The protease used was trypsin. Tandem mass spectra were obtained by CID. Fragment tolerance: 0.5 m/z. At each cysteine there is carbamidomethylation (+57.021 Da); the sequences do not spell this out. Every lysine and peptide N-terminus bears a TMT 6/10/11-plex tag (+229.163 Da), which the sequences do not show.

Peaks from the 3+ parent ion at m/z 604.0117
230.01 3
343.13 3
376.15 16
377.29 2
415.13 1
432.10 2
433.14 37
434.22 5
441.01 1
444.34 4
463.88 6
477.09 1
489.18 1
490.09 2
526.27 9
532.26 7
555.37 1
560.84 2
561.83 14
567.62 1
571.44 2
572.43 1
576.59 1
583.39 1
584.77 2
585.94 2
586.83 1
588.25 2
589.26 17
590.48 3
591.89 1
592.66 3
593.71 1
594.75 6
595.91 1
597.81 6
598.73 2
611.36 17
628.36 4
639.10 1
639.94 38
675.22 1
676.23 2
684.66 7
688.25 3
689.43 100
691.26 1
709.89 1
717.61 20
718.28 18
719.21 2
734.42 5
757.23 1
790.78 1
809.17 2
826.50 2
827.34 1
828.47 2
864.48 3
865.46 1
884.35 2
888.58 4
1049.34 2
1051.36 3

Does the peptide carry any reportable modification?
No, nothing to report.

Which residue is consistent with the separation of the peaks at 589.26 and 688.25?
The residue matching the gap of 98.99 is valine (V), residue mass 99.07.

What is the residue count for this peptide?
13 residues.

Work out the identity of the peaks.
y(1) (376.15), y(1) isotope (377.29), y(2) (433.14), y(2) isotope (434.22), b(7)++ (526.27), y(3) (532.26), b(8)++ (561.83), y(4) (589.26), b(9)++ (611.36), b(10)++ (639.94), y(5) (688.25), b(11)++ (689.43), b(12)++ (718.28), b(7) (1051.36)

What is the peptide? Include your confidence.
EEGIVMYAVGVGK, confident, 99%

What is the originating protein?
Matrilin-4 (MATN4, O95460, Homo sapiens), residues 515 to 527 (shared; other genes: 1).

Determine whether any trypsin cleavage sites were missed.
Missed cleavages: none.

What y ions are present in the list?
y1, y2, y3, y4 and y5.